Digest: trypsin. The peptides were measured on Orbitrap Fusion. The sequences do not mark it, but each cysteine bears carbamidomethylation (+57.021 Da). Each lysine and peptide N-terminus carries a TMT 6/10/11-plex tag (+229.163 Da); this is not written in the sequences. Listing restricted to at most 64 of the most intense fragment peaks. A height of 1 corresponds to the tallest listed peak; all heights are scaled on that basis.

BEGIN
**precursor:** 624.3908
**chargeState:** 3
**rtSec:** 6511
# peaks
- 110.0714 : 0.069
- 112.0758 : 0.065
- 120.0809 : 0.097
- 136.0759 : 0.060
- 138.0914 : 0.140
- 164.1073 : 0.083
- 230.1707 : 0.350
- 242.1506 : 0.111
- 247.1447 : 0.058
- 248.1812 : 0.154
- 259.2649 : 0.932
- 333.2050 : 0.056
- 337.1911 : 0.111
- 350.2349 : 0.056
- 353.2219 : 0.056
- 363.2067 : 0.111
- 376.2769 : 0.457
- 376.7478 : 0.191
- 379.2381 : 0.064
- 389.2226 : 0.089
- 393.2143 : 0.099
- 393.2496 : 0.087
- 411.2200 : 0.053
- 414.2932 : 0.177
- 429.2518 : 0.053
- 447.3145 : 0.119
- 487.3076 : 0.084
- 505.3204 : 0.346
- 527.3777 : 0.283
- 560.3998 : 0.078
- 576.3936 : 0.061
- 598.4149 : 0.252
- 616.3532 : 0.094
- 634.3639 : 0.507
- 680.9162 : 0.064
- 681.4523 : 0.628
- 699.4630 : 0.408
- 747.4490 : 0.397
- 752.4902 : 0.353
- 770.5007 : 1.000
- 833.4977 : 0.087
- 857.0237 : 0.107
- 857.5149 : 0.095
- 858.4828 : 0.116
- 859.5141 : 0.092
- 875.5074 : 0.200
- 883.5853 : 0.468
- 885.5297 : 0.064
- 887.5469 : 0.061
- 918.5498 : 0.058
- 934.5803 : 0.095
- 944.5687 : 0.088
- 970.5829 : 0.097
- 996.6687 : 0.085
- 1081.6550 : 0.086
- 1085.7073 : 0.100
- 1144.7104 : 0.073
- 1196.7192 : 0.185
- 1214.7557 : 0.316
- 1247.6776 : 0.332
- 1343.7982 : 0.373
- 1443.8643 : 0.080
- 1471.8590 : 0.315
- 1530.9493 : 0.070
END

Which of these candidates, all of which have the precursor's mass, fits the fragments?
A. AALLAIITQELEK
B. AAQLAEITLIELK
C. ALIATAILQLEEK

Candidate C, ALIATAILQLEEK.

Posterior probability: 99%
Identified fragments:
376.2769	y1
505.3204	y2
634.3639	y3
747.4490	y4
875.5074	y5
414.2932	b2
527.3777	b3
598.4149	b4
699.4630	b5
770.5007	b6
883.5853	b7
996.6687	b8
487.3076	y2-H2O
616.3532	y3-H2O
858.4828	y5-NH3
429.2518	y5-H2O(2+)
970.5829	y6-H2O
681.4523	b5-H2O
752.4902	b6-H2O
242.1506	int. LQ
230.1707	tag ion